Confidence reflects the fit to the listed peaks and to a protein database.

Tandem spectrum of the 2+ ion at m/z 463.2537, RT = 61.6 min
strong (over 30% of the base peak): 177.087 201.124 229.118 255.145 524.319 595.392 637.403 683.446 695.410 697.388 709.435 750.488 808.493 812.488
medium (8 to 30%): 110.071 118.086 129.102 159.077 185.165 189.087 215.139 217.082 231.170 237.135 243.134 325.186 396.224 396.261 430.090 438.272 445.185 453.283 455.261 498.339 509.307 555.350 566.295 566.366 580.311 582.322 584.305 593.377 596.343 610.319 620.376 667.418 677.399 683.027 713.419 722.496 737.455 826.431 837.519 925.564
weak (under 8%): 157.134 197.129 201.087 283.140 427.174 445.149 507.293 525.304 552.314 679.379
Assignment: VEIETVHV
How sure: 0.99
Modified residues: none; Theoretical neutral mass: 924.4916 Da; Precursor mass error: +1.3 ppm; Share of listed intensity explained: 27%; Cleavages seen: 6 of 7; From protein: Lysine-rich coiled-coil protein 1 (KRCC1, Q9NPI7); Protein positions: 202-209; Taxon: Homo sapiens; Precursor neutral mass: 924.493 Da; Stretches of unproven order: T5-V6
Explained peaks: 697.388 [y(6)] | 201.124 [a(2)] | 255.145 [y(2)] | 229.118 [b(2)] | 584.305 [y(5)] | 826.431 [y(7)] | 455.261 [y(4)] | 110.071 [Imm-H] | 566.295 [y(5)-H2O] | 118.086 [y(1)] | 237.135 [y(2)-H2O] | 679.379 [y(6)-H2O]
Probably co-isolated: KPANLLISA/2 at m/z 463.79, with 177.087 [y(2)] | 524.319 [b(5)] | 637.403 [b(6)] | 750.488 [b(7)] | 837.519 [b(8)]

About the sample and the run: Species of origin: Homo sapiens. Sample conditions: material: primary tumor tissue (large intestine); clinical group: mucinous adenocarcinoma; extract: HLA class I peptides (W6/32 immunoprecipitation). The samples were not digested with a protease. Analysis was carried out on Orbitrap Ascend.